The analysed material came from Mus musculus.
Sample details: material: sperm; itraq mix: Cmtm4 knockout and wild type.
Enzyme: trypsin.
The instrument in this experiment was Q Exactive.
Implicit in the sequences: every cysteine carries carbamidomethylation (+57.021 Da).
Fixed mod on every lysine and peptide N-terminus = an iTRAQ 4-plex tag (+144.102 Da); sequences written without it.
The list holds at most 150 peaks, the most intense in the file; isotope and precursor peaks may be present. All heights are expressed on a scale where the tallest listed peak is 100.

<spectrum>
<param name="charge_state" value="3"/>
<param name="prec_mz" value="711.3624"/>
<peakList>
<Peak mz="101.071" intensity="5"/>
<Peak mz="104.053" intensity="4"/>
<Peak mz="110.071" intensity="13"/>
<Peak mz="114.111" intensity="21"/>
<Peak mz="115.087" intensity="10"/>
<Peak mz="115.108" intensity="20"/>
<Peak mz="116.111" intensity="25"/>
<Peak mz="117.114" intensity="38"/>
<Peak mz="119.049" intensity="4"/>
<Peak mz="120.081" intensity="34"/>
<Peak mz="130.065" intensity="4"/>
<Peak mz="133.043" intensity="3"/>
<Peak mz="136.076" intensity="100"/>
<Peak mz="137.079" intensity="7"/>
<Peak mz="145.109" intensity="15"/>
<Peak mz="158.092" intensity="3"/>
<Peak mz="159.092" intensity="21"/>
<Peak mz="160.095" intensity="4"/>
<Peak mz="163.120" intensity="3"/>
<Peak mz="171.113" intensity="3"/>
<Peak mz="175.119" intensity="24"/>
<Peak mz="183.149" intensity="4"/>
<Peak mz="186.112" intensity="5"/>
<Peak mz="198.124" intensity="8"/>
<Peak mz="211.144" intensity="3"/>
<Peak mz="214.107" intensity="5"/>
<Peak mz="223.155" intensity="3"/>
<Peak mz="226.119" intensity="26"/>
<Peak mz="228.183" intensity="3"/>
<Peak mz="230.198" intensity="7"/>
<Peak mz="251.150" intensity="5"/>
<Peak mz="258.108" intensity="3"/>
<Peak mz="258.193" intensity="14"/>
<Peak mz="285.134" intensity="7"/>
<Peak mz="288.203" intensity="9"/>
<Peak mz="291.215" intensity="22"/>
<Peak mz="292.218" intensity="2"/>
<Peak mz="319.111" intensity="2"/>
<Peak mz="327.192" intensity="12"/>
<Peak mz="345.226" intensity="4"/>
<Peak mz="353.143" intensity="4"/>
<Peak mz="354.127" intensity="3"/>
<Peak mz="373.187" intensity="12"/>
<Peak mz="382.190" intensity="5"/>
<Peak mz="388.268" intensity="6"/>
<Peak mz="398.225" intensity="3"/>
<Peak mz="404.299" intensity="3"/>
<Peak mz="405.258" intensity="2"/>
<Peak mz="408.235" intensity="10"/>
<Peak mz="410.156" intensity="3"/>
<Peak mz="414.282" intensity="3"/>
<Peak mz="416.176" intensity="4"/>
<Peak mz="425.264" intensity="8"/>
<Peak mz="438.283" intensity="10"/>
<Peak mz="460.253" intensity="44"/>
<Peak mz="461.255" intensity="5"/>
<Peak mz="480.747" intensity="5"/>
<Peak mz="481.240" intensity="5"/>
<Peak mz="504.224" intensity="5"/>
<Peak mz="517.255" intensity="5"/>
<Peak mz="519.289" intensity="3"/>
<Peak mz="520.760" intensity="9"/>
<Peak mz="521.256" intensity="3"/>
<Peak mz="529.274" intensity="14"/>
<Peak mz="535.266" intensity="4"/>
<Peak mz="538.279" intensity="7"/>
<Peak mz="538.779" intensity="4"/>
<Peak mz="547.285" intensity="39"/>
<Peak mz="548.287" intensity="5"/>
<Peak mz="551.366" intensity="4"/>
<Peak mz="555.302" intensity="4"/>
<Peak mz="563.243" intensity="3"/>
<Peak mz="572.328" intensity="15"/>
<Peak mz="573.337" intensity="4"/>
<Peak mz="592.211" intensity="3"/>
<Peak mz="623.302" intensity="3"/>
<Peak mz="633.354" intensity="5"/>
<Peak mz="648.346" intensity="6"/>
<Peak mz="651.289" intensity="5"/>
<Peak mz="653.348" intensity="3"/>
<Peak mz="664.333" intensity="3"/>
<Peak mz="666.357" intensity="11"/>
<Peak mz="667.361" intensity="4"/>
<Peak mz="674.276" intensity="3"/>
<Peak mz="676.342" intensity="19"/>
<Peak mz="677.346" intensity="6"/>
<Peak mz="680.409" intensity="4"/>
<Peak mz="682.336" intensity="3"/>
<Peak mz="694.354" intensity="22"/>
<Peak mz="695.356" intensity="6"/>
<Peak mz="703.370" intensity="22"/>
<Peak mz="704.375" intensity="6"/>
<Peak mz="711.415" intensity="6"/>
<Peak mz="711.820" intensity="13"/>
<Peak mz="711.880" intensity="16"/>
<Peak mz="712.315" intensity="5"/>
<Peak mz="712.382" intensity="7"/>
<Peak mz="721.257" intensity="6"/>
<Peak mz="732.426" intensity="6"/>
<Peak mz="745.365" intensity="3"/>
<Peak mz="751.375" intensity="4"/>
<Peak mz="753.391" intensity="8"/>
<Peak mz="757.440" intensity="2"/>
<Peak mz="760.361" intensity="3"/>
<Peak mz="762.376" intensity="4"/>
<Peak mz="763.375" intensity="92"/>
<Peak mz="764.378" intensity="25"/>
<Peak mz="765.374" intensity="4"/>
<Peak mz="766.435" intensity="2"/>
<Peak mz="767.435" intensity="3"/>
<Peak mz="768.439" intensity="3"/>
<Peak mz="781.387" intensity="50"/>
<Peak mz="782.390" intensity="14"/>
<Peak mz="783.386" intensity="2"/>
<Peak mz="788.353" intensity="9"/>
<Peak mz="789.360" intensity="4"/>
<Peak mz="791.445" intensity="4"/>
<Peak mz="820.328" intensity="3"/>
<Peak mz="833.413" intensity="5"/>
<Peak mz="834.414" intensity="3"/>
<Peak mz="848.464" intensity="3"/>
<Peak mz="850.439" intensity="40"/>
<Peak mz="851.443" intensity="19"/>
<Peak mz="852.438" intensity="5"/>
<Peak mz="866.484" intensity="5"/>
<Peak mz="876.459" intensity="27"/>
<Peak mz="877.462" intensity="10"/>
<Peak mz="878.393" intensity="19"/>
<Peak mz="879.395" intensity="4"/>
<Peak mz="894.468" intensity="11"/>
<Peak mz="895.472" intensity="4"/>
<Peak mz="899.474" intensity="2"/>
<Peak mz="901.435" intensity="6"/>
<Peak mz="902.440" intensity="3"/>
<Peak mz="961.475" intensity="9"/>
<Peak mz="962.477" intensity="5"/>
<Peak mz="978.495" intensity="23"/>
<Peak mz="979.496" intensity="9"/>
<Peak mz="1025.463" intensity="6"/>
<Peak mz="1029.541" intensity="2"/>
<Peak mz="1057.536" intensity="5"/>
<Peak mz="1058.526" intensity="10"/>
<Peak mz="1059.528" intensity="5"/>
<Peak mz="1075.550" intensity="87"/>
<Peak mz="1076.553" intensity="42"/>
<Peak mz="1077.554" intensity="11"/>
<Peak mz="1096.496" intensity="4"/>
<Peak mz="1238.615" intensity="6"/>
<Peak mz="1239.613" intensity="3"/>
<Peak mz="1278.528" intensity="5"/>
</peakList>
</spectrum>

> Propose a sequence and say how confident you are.
LSDSFSLYPQFMFHLR (0.99)

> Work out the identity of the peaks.
101.071: imm(Q), 104.053: imm(M), 110.071: imm(H), 114.111: reporter ion, 115.108: reporter ion, 116.111: reporter ion, 117.114: reporter ion, 120.081: imm(F), 136.076: imm(Y), 137.079: imm(Y) 13C, 145.109: intact tag, 158.092: y1-NH3, 175.119: y1, 198.124: internal PQ-CO, 223.155: internal HL-CO, 226.119: internal PQ, 230.198: a1, 251.150: internal HL, 258.193: b1, 285.134: internal FH, 288.203: y2, 345.226: b2, 373.187: internal PQF, 408.235: y3-NH3, 416.176: internal MFH, 425.264: y3, 460.253: b3, 461.255: b3 13C, 481.240: y7-NH3++, 504.224: internal PQFM, 519.289: a4, 529.274: b4-H2O, 538.279: y8++, 538.779: y8++ 13C, 547.285: b4, 548.287: b4 13C, 555.302: y4-NH3, 563.243: internal FMFH, 572.328: y4, 666.357: a5, 667.361: a5 13C, 694.354: b5, 695.356: b5 13C, 703.370: y5, 704.375: y5 13C, 753.391: a6, 763.375: b6-H2O, 764.378: b6-H2O 13C, 781.387: b6, 782.390: b6 13C, 788.353: internal PQFMFH, 789.360: internal PQFMFH 13C, 833.413: y6-NH3, 834.414: y6-NH3 13C, 850.439: y6, 851.443: y6 13C, 876.459: b7-H2O, 877.462: b7-H2O 13C, 894.468: b7, 895.472: b7 13C, 961.475: y7-NH3, 962.477: y7-NH3 13C, 978.495: y7, 979.496: y7 13C, 1029.541: a8, 1057.536: b8, 1058.526: y8-NH3, 1059.528: y8-NH3 13C, 1075.550: y8, 1076.553: y8 13C, 1077.554: y8 13C2, 1238.615: y9, 1239.613: y9 13C

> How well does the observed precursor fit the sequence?
Since the calculated m/z is 711.3634, the error works out to -1.4 ppm.

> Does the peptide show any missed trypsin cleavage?
Count: 0.

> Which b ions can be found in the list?
b1, b2, b3, b4, b5, b6, b7 and b8.

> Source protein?
Protein transport protein Sec23B (Sec23b, Q9D662), residues 572 to 587.